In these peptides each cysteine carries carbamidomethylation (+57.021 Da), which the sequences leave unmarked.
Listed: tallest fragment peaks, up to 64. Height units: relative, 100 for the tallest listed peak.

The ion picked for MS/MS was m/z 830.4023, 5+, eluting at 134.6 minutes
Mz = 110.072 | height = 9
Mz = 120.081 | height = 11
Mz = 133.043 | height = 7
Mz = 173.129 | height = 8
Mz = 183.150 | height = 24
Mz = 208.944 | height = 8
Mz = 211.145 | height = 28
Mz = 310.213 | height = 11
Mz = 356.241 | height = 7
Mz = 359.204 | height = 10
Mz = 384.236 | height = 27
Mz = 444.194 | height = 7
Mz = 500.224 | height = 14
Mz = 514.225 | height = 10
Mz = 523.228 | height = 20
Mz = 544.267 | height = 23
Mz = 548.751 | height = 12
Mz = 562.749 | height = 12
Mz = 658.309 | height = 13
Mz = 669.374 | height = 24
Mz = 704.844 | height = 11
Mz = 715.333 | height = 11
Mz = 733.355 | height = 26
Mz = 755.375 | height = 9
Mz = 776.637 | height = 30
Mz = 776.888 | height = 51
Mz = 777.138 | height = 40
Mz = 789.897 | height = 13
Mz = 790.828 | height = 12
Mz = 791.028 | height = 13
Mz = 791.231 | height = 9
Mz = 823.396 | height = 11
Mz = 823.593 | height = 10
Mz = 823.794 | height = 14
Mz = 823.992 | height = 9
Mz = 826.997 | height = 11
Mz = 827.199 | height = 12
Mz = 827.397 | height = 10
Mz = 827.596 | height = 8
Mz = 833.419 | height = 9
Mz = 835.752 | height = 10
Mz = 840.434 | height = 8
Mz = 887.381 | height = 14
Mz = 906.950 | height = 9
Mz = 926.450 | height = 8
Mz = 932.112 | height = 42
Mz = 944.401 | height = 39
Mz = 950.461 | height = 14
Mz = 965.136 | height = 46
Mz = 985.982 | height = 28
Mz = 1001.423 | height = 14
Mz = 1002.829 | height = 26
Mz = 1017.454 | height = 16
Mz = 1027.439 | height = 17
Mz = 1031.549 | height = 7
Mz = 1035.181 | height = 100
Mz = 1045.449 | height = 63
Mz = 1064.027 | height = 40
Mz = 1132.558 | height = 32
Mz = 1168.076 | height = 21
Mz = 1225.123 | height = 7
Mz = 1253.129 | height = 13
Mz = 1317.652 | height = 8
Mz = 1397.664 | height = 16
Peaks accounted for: [(669.374, "y5"), (704.844, "y12^2+"), (733.355, "y13^2+ +G"), (789.897, "y14^2+ +L"), (833.419, "y15^2+ +S"), (906.950, "y16^2+ +F"), (950.461, "y17^2+ +S"), (985.982, "y18^2+ +A"), (1064.027, "y20^2+ +GV"), (1132.558, "y21^2+ +H"), (755.375, "y21^3+"), (1168.076, "y22^2+ +A"), (1253.129, "y24^2+ +GL"), (835.752, "y24^3+"), (1317.652, "y25^2+ +E"), (1397.664, "y26^2+ +C"), (932.112, "y26^3+"), (965.136, "y27^3+ +V"), (1002.829, "y28^3+ +L"), (1035.181, "y29^3+ +P"), (384.236, "b4"), (544.267, "b5 +C"), (658.309, "b6 +N"), (715.333, "b7 +G"), (887.381, "b9 +DG"), (444.194, "b9^2+"), (944.401, "b10 +G"), (1045.449, "b11 +T"), (523.228, "b11^2+"), (1027.439, "b11-H2O"), (514.225, "b11-H2O^2+"), (562.749, "b12-H2O^2+"), (356.241, "a4"), (1017.454, "a11"), (826.997, "prec-NH3^5+"), (183.150, "internal-PL-CO"), (211.145, "internal-PL"), (310.213, "internal-PLV"), (110.072, "H immonium"), (120.081, "F immonium"), (133.043, "C(cam) immonium"), (827.199, "prec-NH3^5+ iso1"), (827.397, "prec-NH3^5+ iso2"), (827.596, "prec-NH3^5+ iso3")]
Possible identities:
1. RGGICNGDGGTPLVCEGLAHGVASFSLGPCGRGPDFFTRV [secure, 99%]
Formula: C177H275N55O55S3
Bonds covered: 23 of 39
Protein: Azurocidin (AZU1, P20160)
Taxon: Homo sapiens
Residues whose order the peaks leave open: R1-I4, D8-G9, G17-L18, G21-V22, P29-D35, F36-V40

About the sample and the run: The specimen is from Homo sapiens. Conditions of this sample: material: stimulated saliva; extract: LysC and trypsin digest; method: nano-LC C18 reversed phase, Q Exactive HF, top12 DDA HCD. How were the ions fragmented? By HCD.